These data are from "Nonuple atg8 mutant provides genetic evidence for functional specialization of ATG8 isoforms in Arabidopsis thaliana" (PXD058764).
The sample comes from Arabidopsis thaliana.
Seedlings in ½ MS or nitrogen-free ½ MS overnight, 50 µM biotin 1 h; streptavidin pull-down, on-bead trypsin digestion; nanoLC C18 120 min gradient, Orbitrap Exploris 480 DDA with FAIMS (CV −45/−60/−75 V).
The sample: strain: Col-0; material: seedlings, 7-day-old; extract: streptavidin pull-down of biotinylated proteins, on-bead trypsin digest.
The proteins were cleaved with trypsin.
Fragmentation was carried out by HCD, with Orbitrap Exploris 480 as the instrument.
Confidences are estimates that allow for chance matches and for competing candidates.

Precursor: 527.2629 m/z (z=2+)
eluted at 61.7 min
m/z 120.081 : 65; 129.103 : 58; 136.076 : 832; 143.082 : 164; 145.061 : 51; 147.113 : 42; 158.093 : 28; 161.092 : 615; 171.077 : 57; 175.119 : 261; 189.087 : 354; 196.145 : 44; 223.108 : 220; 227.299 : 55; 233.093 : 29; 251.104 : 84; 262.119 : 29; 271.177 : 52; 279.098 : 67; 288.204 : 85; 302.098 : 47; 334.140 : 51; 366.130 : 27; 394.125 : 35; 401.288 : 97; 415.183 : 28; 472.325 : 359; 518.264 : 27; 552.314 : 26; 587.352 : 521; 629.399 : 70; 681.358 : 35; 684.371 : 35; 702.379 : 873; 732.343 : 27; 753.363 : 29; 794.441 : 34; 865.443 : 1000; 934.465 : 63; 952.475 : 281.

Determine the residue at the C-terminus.
Arginine, i.e. R.

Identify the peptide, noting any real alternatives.
TSYDDALLR, 99%

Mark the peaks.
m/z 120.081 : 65 unassigned; 129.103 : 58 unassigned; 136.076 : 832 imm. Y; 143.082 : 164 unassigned; 145.061 : 51 unassigned; 147.113 : 42 unassigned; 158.093 : 28 y1-NH3; 161.092 : 615 a2; 171.077 : 57 b2-H2O; 175.119 : 261 y1; 189.087 : 354 b2; 196.145 : 44 unassigned; 223.108 : 220 int SY-CO; 227.299 : 55 unassigned; 233.093 : 29 int SY-H2O; 251.104 : 84 int SY; 262.119 : 29 unassigned; 271.177 : 52 y2-NH3; 279.098 : 67 int YD; 288.204 : 85 y2; 302.098 : 47 int DDA; 334.140 : 51 b3-H2O; 366.130 : 27 int SYD; 394.125 : 35 int YDD; 401.288 : 97 y3; 415.183 : 28 int DDAL; 472.325 : 359 y4; 518.264 : 27 precursor-H2O++; 552.314 : 26 unassigned; 587.352 : 521 y5; 629.399 : 70 unassigned; 681.358 : 35 unassigned; 684.371 : 35 y6-H2O; 702.379 : 873 y6; 732.343 : 27 unassigned; 753.363 : 29 unassigned; 794.441 : 34 unassigned; 865.443 : 1000 y7; 934.465 : 63 y8-H2O; 952.475 : 281 y8.

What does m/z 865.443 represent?
m/z 865.443 represents y7, namely the last 7 residues (YDDALLR), charge 1+.

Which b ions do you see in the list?
b2.

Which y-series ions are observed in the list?
y1, y2, y3, y4, y5, y6, y7 and y8.

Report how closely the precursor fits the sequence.
Error in ppm: -2.5 (calculated m/z 527.2642).